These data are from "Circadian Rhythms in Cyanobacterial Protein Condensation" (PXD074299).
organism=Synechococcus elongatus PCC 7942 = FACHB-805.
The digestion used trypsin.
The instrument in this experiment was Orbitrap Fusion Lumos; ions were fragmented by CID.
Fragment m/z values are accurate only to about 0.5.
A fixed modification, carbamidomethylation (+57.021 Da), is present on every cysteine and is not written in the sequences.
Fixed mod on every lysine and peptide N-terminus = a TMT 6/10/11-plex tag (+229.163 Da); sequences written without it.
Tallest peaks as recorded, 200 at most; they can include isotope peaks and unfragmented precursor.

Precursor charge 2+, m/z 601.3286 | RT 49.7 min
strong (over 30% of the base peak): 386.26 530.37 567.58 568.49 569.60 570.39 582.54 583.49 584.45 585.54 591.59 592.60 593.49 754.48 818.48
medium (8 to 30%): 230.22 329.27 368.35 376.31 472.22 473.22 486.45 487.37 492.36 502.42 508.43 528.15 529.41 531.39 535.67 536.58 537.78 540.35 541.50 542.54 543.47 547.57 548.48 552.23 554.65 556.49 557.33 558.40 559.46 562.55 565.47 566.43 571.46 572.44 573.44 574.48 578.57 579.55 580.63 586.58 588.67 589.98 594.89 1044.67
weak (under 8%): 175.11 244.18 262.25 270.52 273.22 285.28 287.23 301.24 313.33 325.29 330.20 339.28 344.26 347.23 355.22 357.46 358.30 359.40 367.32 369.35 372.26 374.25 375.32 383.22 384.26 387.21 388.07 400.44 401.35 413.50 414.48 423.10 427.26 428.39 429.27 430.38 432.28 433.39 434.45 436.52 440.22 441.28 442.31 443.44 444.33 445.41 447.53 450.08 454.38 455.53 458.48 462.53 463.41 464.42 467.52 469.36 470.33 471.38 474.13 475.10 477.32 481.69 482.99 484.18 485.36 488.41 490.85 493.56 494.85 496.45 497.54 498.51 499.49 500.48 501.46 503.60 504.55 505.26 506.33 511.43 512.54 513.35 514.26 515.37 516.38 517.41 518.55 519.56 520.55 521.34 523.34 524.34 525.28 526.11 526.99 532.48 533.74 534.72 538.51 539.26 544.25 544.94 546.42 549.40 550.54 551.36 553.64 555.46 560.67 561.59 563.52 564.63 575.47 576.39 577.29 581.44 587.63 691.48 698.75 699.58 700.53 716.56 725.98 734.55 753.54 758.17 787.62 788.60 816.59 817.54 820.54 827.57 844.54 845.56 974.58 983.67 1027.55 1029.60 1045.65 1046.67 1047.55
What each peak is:
  175.11 y_1 +R
  486.45 b_2 +QQ
  1027.55 b_7
  557.33 a_3
Best candidate: QQVNQAER
Chance of being right: 75%
Runners-up: none in contention
Measured neutral mass: 1200.643 Da